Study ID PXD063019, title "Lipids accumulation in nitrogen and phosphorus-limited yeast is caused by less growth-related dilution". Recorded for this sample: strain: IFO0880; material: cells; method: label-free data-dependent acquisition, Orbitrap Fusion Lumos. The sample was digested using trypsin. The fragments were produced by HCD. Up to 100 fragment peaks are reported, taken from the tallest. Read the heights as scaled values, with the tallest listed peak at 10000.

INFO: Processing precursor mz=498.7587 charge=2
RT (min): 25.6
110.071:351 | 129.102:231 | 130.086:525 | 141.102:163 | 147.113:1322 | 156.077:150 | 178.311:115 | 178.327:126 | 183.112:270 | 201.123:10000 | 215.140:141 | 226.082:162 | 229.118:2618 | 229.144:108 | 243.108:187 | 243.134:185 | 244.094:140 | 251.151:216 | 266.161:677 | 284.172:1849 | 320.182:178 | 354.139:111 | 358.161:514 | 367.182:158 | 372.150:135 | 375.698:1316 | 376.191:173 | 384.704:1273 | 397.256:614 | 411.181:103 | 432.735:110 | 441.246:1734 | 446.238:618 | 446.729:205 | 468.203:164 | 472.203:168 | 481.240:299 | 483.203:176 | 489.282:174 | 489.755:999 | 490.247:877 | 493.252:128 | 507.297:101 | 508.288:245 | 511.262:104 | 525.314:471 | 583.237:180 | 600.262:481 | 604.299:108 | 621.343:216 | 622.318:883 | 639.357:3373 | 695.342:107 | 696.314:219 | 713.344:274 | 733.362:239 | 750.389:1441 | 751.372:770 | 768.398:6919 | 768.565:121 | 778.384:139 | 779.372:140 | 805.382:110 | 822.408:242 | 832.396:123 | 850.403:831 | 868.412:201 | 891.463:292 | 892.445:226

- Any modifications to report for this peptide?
  No reportable modification.

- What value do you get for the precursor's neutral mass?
  Neutral mass = 2 × (m/z − 1.00728) = 995.503 Da.

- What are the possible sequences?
  DLENQLHK
Certainty: almost certain, 99%

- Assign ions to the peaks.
  - 110.071: Imm-H
- 129.102: y1-H2O
- 130.086: y1-NH3
- 147.113: y1
- 201.123: a2
- 215.140: int. LE-CO
- 226.082: int. EN-H2O
- 229.118: b2
- 243.108: int. NQ
- 243.134: int. LE
- 244.094: int. EN
- 251.151: int. LH
- 266.161: y2-H2O
- 284.172: y2
- 320.182: y5^2
- 354.139: int. ENQ-H2O
- 358.161: b3
- 372.150: int. ENQ
- 375.698: y6-H2O^2
- 376.191: y6-NH3^2
- 384.704: y6^2
- 397.256: y3
- 432.735: y7-NH3^2
- 441.246: y7^2
- 472.203: b4
- 489.755: precursor-H2O^2
- 490.247: precursor-NH3^2
- 493.252: int. NQLH
- 508.288: y4-NH3
- 525.314: y4
- 583.237: b5-NH3
- 600.262: b5
- 639.357: y5
- 695.342: b6-H2O
- 696.314: b6-NH3
- 713.344: b6
- 750.389: y6-H2O
- 751.372: y6-NH3
- 768.398: y6
- 822.408: a7
- 832.396: b7-H2O
- 850.403: b7

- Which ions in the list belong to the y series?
  y1, y2, y3, y4, y5, y6 and y7.